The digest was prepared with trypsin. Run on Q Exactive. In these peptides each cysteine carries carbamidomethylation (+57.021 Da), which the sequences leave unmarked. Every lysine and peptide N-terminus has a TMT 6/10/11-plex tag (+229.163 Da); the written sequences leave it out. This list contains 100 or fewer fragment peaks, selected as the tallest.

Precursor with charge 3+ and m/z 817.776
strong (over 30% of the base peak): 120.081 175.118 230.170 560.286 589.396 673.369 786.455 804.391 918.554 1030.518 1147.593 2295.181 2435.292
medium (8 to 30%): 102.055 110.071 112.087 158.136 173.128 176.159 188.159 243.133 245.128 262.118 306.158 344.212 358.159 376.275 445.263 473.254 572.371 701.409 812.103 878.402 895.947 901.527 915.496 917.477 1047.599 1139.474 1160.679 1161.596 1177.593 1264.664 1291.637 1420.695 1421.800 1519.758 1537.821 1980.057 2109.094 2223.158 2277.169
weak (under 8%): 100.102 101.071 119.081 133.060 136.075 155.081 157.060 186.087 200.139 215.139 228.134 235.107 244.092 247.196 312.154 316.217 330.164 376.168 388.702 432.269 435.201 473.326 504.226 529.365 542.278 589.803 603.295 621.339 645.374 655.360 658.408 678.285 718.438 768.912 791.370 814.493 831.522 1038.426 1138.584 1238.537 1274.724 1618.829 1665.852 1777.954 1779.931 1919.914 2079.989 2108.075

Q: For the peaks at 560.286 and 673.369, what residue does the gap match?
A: Observed 113.083, residue mass 113.084, matched to leucine or isoleucine (L/I).

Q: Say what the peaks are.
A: y1 175.118, y3 589.396, y4 718.438, y5 831.522, y6 918.554, y7 1047.599, y8 1160.679, y9 1274.724, y10 1421.800, y11^2 768.912, y12 1665.852, b1 344.212, b2 473.254, b3 560.286, b4 673.369, b5 786.455, b6 915.496, b7 1030.518, b8 1177.593, b9 1291.637, y3-NH3 572.371, y4-NH3 701.409, y5-NH3 814.493, y6-NH3 901.527, b3-H2O 542.278, b4-H2O 655.360, a1 316.217, a2 445.263, a4 645.374, precursor-NH3^3 812.103, int NL-CO 200.139, int LE-CO 215.139, int NL 228.134, int LE 243.133, int FN 262.118, int ESL-H2O 312.154, int ESL 330.164, int LED 358.159, Imm-E 102.055, Imm-R-NH3 112.087, Imm-F 120.081, intact tag 230.170

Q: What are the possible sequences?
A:
* NESLLEDFNLESLEGKR (0.99)

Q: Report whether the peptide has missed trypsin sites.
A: It contains 1, located after K16.

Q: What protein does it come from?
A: Polyamine-modulated factor 1 (NEMVEDRAFT_v1g236593, A7RSE0), residues 29 to 45.

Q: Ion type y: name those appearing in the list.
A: y1, y3, y4, y5, y6, y7, y8, y9, y10, y11 and y12.

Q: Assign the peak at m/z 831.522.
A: The peak at m/z 831.522 comes from y5, that is, the last 5 residues (LEGKR), charge 1+.